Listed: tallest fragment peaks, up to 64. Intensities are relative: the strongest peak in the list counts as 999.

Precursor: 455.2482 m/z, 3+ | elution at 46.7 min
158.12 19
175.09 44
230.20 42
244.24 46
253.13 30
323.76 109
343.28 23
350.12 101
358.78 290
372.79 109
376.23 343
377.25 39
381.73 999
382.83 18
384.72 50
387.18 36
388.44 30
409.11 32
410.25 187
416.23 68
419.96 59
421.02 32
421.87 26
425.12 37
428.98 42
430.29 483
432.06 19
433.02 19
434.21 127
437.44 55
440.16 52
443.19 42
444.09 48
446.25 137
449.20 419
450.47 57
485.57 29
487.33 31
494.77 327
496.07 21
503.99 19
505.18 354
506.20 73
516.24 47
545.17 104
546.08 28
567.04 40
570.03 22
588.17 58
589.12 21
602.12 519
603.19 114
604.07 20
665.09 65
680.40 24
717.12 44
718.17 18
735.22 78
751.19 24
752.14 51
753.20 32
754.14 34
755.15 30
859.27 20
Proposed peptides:
* [+229.1629]-SDLGPC[+57.0215]EK[+229.1629] [high, 98%]
Modified residues: a TMT 6/10/11-plex tag on the N-terminus, carbamidomethylation on C6 and a TMT 6/10/11-plex tag on K8; Monoisotopic mass: 1362.7219 Da; Share of listed intensity explained: 66%; Backbone bonds with an ion: 5 of 7; Source protein: Luc7-like protein 3 (Luc7l3, Q5SUF2); Location: 53-60; Observed mass: 1362.723 Da; Order taken from the database: S1-L3
Interpreted peaks: 376.23 is y1 | 505.18 is y2 | 665.09 is y3 | 381.73 is y4++ | 410.25 is y5++ | 545.17 is b3 | 602.12 is b4 | 350.12 is b5++ | 859.27 is b6 | 430.29 is b6++ | 494.77 is b7++ | 372.79 is y4-H2O++ | 449.20 is parent-H2O+++ | 377.25 is y1 M+1 | 506.20 is y2 M+1 | 546.08 is b3 M+1 | 603.19 is b4 M+1

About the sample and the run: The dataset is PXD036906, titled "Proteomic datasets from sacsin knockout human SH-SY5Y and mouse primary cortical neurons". The sample derives from Mus musculus. Protein digestion was performed with trypsin. Fragmented using CID. Expect fragment mass errors of up to 0.5 m/z.